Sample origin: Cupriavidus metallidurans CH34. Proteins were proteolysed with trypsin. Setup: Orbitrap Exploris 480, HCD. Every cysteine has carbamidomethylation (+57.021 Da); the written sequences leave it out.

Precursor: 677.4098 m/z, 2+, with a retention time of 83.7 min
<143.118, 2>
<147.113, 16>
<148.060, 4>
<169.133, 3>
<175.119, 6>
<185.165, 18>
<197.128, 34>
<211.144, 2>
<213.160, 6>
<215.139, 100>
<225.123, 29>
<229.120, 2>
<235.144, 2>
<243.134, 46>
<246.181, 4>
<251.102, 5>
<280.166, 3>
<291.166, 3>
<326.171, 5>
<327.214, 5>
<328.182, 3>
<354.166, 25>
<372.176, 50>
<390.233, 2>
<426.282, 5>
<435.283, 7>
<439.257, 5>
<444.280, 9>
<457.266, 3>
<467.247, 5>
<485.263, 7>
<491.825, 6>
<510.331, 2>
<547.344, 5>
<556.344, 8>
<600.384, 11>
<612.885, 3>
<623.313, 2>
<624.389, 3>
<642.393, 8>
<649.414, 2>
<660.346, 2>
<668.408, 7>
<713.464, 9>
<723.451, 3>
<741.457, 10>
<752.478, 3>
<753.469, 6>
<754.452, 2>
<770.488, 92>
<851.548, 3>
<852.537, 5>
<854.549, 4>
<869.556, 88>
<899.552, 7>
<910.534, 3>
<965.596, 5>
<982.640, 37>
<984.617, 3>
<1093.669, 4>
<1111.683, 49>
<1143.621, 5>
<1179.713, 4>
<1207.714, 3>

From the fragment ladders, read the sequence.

Charge 2+ and m/z 677.4098 put the neutral mass of the precursor at 1352.805 Da.

y series, C-terminal end first, starting from the mass of water plus a proton (19.018):
y1 147.113: +128.095 = K
y2 246.181: +99.068 = V
y4 444.280: +198.099 = a gap (could be P + T, in either order)
y5 600.384: +156.104 = R
y6 713.464: +113.080 = L/I
y7 770.488: +57.024 = G
y8 869.556: +99.068 = V
y9 982.640: +113.084 = L/I
y10 1111.683: +129.043 = E
Step from the final y ion to the whole peptide (MH+): 242.13 = a gap (could be E + L/I, or K + N, in either order)

b series, read from the N-terminus, beginning at a proton (1.007):
b2 243.134: +242.127 = a gap (could be E + L/I, or K + N, in either order)
b3 372.176: +129.042 = E
b4 485.263: +113.087 = L/I
b 910.534: +425.271 = a gap, left open
b 1207.714: +297.180 = a gap, left open
From the final b ion to the full peptide (MH+, water subtracted): 128.09 = K

That gives [242.127]ELVGLR[198.099]VK; these steps do not settle the rest. L is written for L/I.

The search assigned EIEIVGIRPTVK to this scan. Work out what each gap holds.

242.127 Da is EI, whose residues add up to 242.127.
198.099 Da is PT, whose residues add up to 198.100.
The whole peptide comes to 1352.803 Da, against 1352.805 measured.

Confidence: 99%
Matched peaks:
147.11	y1
246.18	y2
444.28	y4
600.38	y5
713.46	y6
770.49	y7
869.56	y8
435.28	y8(2+)
982.64	y9
491.83	y9(2+)
1111.68	y10
556.34	y10(2+)
612.89	y11(2+)
243.13	b2
372.18	b3
485.26	b4
910.53	b8
1207.71	b11
752.48	y7-18
753.47	y7-17
851.55	y8-18
852.54	y8-17
426.28	y8-18(2+)
1093.67	y10-18
547.34	y10-18(2+)
225.12	b2-18
354.17	b3-18
467.25	b4-18
215.14	a2
457.27	a4
1179.71	a11
668.41	parent-18(2+)
185.17	int IV-28
213.16	int IV
327.21	int GIR